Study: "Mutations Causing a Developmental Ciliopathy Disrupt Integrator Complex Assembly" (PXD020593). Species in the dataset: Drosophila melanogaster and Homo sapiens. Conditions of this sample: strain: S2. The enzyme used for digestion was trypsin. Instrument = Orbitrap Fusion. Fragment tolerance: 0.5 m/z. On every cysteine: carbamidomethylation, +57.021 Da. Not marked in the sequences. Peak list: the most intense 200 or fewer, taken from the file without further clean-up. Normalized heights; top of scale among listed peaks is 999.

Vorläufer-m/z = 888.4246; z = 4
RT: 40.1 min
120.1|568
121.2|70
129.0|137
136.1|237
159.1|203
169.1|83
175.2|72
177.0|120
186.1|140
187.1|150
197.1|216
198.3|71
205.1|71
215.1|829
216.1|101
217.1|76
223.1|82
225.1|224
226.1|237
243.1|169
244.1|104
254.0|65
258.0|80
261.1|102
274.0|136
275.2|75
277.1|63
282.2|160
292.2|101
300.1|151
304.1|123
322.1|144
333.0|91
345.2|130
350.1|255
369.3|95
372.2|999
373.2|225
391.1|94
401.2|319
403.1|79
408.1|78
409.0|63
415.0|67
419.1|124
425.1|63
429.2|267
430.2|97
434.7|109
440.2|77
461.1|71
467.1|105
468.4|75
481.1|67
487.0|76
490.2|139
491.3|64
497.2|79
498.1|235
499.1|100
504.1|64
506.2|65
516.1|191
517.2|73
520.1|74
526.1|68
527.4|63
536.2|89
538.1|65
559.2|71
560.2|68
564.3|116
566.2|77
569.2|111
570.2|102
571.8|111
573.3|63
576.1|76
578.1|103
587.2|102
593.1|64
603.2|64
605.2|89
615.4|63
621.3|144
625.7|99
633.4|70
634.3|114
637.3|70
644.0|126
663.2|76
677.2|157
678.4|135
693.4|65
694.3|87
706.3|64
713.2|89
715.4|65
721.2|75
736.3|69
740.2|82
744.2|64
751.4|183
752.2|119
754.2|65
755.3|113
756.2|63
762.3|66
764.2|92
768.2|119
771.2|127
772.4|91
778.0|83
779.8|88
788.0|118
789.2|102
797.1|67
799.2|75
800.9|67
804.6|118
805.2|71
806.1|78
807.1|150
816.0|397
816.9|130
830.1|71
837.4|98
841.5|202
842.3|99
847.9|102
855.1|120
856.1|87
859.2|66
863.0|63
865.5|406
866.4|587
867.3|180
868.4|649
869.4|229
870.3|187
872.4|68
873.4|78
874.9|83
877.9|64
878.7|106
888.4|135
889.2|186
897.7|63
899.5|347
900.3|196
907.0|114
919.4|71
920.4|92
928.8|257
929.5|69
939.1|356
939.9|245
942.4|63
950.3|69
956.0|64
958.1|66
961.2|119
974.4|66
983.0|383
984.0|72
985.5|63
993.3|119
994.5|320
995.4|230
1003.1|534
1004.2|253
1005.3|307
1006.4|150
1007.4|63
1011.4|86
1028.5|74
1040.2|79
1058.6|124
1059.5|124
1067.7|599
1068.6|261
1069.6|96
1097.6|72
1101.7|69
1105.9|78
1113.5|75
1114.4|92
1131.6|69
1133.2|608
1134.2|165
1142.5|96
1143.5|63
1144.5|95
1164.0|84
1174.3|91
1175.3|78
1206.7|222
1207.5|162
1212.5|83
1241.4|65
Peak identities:
ion	m/z
y3 +PQK	372.2
y7	771.2
y8 +P	868.4
y9 +H	1005.3
y10 +H	1142.5
y14^2+	816.0
y15^2+ +V	865.5
y16^2+ +F	939.1
y17^2+ +Q	1003.1
y18^2+ +E	1067.7
y19^2+ +M	1133.2
y20^2+ +M[Oxidation]	1206.7
y22^3+ +GQ	866.4
y23^3+ +V	899.5
y25^3+ +YS	983.0
b2 +EI	243.1
b3 +G	300.1
b6 +FSA	605.2
b7 +Y	768.2
b10 +SVG	1011.4
b2-H2O	225.1
a2	215.1
Imm-F	120.1
Imm-Y	136.1
y3 13C	373.2
y8 13C	869.4
y9 13C	1006.4
y10 13C	1143.5
Proposed sequence: EIGFSAYSVGQM[Oxidation]MEQFVEFIVHHPGLNDPQK
Match confidence: probable
Not ruled out: EIGFSAYSVGQMM[Oxidation]EQFVEFIVHHPGLNDPQK (outside chance)
Elemental formula: C160H236N40O48S2
Intensity explained: 35%
Backbone bonds with an ion: 19 of 30
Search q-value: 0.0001
Protein match: Replication factor C subunit 2 (Rfc37, Q9VX15)
Position in protein: 287-317
Organism: Drosophila melanogaster
Precursor neutral mass: 3549.669 Da